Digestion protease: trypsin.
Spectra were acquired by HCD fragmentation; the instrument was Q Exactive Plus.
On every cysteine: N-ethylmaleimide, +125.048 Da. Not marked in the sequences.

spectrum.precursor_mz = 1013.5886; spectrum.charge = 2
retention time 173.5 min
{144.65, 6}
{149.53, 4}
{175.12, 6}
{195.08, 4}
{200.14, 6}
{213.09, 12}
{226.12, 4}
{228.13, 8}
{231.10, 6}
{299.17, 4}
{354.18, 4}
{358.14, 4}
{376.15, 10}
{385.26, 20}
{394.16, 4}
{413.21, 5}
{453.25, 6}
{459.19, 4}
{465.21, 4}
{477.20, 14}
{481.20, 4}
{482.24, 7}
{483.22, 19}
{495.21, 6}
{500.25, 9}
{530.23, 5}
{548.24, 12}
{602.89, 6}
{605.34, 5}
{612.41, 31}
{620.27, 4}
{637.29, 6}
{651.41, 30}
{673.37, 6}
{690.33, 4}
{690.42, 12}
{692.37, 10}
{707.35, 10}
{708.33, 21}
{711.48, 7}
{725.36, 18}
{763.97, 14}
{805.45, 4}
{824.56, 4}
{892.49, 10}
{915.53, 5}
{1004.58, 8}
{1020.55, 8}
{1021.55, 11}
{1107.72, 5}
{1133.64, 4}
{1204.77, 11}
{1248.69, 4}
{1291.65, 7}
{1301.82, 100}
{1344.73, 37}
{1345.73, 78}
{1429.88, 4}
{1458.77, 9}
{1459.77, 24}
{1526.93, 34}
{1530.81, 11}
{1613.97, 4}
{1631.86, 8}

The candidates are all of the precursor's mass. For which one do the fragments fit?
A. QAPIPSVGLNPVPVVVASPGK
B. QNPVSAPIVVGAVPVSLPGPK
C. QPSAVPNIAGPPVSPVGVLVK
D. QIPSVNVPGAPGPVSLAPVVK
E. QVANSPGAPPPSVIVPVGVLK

Answer: E
Ion matches (b and y): 0 for A, 2 for B, 2 for C, 1 for D and 17 for E.

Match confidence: very high
Assigned peaks:
- a2, 200.14
- int. PGA, 226.12
- b2, 228.13
- b3, 299.17
- b4, 413.21
- b5-H2O, 482.24
- b5-NH3, 483.22
- b5, 500.25
- y12++, 602.89
- y6, 612.41
- b7-NH3, 637.29
- y13++, 651.41
- b8-H2O, 707.35
- b8-NH3, 708.33
- y7, 711.48
- b8, 725.36
- y16++, 763.97
- y8, 824.56
- p-H2O++, 1004.58
- y11, 1107.72
- y12, 1204.77
- y13, 1301.82
- y15, 1429.88
- y16, 1526.93
- y17, 1613.97